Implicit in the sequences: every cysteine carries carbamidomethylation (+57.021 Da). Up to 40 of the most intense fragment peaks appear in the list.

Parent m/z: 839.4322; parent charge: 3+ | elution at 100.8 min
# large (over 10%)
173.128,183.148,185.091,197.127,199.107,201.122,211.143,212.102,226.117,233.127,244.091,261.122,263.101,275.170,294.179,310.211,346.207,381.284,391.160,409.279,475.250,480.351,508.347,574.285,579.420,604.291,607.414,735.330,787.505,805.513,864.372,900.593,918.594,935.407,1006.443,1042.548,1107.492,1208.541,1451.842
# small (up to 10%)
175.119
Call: VPLVVVPTIFDQTTAAEMEEAGAK
Estimated probability: 99%
PTMs: none; Chemical formula: C112H182N26O37S; Theoretical neutral mass: 2515.2880 Da; Matched intensity: 86%; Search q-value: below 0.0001; Source protein: Phosphoenolpyruvate mutase (pepM, A0A0K2G853); Residues the ladder does not order: V1-P2, P7-T8, F10-Q12, G22-K24
Ion assignments: 183.15 int(PL-CO); 197.13 b2+; 199.11 int(PT); 201.12 y2-NH3+; 211.14 int(PL); 244.09 int(DQ); 263.10 int(FD); 275.17 y3+; 310.21 b3+; 346.21 y4+; 381.28 a4+; 391.16 int(FDQ); 409.28 b4+; 475.25 y5+; 480.35 a5+; 508.35 b5+; 574.29 int(PTIFD); 579.42 a6+; 604.29 y6+; 607.41 b6+; 735.33 y7+; 787.51 b8-H2O+; 805.51 b8+; 864.37 y8+; 900.59 b9-H2O+; 918.59 b9+; 935.41 y9+; 1006.44 y10+; 1107.49 y11+; 1208.54 y12+

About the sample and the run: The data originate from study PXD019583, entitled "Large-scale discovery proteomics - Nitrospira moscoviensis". Origin (species): Nitrospira moscoviensis. Enzyme: trypsin. Note that the instrument was Q Exactive.